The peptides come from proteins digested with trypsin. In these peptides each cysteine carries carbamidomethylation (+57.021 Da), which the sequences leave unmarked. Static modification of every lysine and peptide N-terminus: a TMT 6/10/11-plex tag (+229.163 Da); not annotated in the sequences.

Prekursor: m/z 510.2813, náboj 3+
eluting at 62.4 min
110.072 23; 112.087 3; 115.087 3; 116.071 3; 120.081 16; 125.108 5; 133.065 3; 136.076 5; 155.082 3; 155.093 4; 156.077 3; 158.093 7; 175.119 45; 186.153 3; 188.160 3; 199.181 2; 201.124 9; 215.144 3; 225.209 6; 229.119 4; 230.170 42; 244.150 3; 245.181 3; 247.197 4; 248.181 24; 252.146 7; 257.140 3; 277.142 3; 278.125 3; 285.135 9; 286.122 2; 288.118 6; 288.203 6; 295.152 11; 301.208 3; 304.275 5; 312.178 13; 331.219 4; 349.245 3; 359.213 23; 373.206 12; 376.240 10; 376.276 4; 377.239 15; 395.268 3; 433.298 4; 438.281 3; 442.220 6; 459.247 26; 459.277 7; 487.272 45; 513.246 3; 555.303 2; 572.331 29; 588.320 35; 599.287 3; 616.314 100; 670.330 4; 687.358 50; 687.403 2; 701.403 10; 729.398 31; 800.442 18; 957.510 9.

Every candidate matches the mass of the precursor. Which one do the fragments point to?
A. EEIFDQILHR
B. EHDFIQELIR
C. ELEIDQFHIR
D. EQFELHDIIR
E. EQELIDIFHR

E, namely EQELIDIFHR. Matched b and y ions stand at 3 for A, 3 for B, 5 for C, 4 for D and 11 for E.

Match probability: 99%
Labelled peaks: 175.119 (y1+ +R); 312.178 (y2+ +H); 459.247 (y3+ +F); 572.331 (y4+ +I); 687.358 (y5+ +D); 800.442 (y6+ +I); 359.213 (b1+ +E); 487.272 (b2+ +Q); 616.314 (b3+ +E); 729.398 (b4+ +L); 957.510 (b6+ +ID); 158.093 (y1-NH3+); 295.152 (y2-NH3+); 442.220 (y3-NH3+); 555.303 (y4-NH3+); 670.330 (y5-NH3+); 599.287 (b3-NH3+); 331.219 (a1+); 459.277 (a2+); 588.320 (a3+); 701.403 (a4+); 201.124 (internal-ID-CO); 229.119 (internal-ID); 257.140 (internal-FH-CO); 285.135 (internal-FH); 513.246 (internal-DIFH); 110.072 (imm H); 112.087 (imm R-NH3); 120.081 (imm F); 230.170 (intact tag)